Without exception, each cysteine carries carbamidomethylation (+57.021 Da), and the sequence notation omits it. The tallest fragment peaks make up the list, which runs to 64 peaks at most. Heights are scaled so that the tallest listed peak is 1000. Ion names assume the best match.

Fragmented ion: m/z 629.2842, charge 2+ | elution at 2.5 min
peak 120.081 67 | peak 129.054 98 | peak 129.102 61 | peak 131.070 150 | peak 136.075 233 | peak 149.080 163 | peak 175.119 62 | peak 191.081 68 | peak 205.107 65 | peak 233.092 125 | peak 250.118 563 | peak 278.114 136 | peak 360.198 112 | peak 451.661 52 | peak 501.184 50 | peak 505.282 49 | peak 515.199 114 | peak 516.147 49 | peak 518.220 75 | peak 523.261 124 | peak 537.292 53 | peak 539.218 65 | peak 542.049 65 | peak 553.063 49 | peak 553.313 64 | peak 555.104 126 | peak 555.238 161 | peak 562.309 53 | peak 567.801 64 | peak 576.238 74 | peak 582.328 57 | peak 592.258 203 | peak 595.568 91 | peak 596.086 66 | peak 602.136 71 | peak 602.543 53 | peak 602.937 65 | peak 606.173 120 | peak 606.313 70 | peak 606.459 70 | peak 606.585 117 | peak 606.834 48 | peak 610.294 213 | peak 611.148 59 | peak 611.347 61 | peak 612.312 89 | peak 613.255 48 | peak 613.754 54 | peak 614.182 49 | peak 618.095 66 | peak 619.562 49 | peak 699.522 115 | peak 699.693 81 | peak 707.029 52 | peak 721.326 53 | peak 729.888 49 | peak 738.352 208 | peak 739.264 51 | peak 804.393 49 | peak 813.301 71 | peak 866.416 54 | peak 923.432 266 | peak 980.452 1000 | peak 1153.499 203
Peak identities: y1 (175.119), y3 (360.198), y4 (523.261), y5 (610.294), y6 (738.352), y7 (866.416), y8 (923.432), y9 (980.452), b2 (278.114), y6-NH3 (721.326), a2 (250.118), Y immonium (136.075)
Interpretation: NYGGQQSYGQR [near certain, 99%]
Formula: C52H76N18O19
Calculated mass: 1256.5534 Da
Mass error: +0.3 ppm
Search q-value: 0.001
Protein: Chorion protein S19 (Cp19, P07186)
Position in protein: 22-32
Species: Drosophila melanogaster
Observed mass: 1256.554 Da
Peptide ends: one end was not made by the enzyme
Order taken from the database: N1-Y2, G9-Q10

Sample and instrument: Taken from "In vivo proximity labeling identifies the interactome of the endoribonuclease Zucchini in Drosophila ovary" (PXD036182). Origin (species): Drosophila melanogaster. Conditions of this sample: material: ovary; extract: streptavidin-enriched biotinylated peptides. The protease used was trypsin. Mass spectrometer Orbitrap Eclipse, fragmentation HCD.